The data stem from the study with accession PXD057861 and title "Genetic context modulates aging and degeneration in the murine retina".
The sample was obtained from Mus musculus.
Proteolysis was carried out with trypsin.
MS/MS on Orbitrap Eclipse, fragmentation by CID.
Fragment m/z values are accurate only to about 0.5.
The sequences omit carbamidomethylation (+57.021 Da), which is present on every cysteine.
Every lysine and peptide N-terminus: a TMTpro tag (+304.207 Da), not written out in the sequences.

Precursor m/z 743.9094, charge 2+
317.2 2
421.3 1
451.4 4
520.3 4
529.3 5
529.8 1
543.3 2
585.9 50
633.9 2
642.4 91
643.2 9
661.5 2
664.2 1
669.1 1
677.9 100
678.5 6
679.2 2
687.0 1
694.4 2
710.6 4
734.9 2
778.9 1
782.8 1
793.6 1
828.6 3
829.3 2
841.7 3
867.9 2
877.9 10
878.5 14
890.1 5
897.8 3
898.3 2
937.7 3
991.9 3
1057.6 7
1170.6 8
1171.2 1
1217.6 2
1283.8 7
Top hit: EFIFSELLAN (confidence 90%)
PTMs: only the fixed ones
Calculated mass: 1485.8040 Da
Mass error: +0.2 ppm
Source protein: Dynamin-1 (Dnm1, P39053)
Protein positions: 695-704
Termini: one end was not made by the enzyme
Stretches of unproven order: E1-I3, S5-E6, A9-N10
Explained peaks: b7 = 1170.6, b6 = 1057.6, b8 = 1283.8, b4 = 841.7, b3 = 694.4, y3 = 317.2